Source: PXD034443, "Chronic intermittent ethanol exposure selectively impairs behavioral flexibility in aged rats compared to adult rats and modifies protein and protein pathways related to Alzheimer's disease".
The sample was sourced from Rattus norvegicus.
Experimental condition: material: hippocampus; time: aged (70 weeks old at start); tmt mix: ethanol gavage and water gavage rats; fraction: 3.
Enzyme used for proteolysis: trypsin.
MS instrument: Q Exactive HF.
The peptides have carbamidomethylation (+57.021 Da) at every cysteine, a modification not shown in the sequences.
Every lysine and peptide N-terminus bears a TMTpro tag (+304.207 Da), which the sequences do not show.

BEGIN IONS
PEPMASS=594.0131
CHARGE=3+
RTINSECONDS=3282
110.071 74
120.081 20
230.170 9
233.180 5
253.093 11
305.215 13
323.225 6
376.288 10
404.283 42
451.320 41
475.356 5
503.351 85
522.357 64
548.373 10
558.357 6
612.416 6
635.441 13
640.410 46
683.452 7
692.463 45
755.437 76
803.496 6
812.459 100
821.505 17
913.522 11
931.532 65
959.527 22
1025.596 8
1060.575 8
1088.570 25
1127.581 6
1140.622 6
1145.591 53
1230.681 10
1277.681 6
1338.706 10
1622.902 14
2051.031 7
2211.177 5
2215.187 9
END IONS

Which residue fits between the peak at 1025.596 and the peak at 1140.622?
The gap equals 115.026 and corresponds to aspartate (D), which has a residue mass of 115.027.

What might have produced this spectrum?
  VVHDGFEGLAK | very high, 99%

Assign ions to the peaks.
110.07: imm H, 120.08: imm F, 253.09: internal HD, 305.22: intact tag, 376.29: a_1, 404.28: b_1, 451.32: y_1, 475.36: a_2, 503.35: b_2, 522.36: y_2, 612.42: a_3, 635.44: y_3, 640.41: b_3, 692.46: y_4, 755.44: b_4, 803.50: y_5-H2O, 812.46: b_5, 821.51: y_5, 931.53: a_6, 959.53: b_6, 1025.60: y_7, 1060.58: a_7, 1088.57: b_7, 1127.58: b_8-H2O, 1140.62: y_8, 1145.59: b_8, 1277.68: y_9